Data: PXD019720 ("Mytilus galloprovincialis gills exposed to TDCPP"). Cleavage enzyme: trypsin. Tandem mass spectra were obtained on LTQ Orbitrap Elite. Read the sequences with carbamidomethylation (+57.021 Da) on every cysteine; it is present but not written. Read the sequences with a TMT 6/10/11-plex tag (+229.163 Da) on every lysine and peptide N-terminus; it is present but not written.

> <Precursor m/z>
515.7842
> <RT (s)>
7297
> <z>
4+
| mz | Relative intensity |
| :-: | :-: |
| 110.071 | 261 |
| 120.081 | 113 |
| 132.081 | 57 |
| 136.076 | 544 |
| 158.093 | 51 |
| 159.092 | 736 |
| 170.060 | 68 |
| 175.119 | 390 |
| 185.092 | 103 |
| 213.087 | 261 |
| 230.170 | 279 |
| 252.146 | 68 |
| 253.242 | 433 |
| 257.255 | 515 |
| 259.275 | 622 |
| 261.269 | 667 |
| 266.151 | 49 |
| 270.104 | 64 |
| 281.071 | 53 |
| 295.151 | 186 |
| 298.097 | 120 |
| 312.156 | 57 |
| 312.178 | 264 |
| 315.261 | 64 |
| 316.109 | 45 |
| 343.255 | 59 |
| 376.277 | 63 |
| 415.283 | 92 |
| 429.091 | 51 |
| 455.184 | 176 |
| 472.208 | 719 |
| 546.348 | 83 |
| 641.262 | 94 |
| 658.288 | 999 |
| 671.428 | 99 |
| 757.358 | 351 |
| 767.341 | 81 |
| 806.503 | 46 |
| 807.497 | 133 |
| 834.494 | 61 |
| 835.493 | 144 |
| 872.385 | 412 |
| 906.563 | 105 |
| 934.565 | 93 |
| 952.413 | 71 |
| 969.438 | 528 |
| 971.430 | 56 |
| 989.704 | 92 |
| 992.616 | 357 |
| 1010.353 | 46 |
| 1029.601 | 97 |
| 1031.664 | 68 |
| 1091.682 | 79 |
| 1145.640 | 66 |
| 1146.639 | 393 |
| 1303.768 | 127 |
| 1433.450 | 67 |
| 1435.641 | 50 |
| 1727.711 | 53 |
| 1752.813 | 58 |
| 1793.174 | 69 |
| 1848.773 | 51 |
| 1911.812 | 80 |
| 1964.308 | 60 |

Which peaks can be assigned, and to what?
110.071 -> imm. H; 136.076 -> imm. Y; 158.093 -> y1-NH3; 159.092 -> imm. W; 175.119 -> y1; 185.092 -> int PD-CO; 213.087 -> int PD; 230.170 -> tag ion; 270.104 -> int CH-CO; 295.151 -> y2-NH3; 298.097 -> int CH; 312.156 -> int VPD; 312.178 -> y2; 315.261 -> a1; 343.255 -> b1; 415.283 -> b3++; 455.184 -> y3-NH3; 472.208 -> y3; 546.348 -> b5++; 641.262 -> y4-NH3; 658.288 -> y4; 757.358 -> y5; 872.385 -> y6; 952.413 -> y7-NH3; 969.438 -> y7; 992.616 -> b4; 1091.682 -> b5; 1303.768 -> b7

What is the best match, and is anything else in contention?
IKEYVPDVWCHR (99%)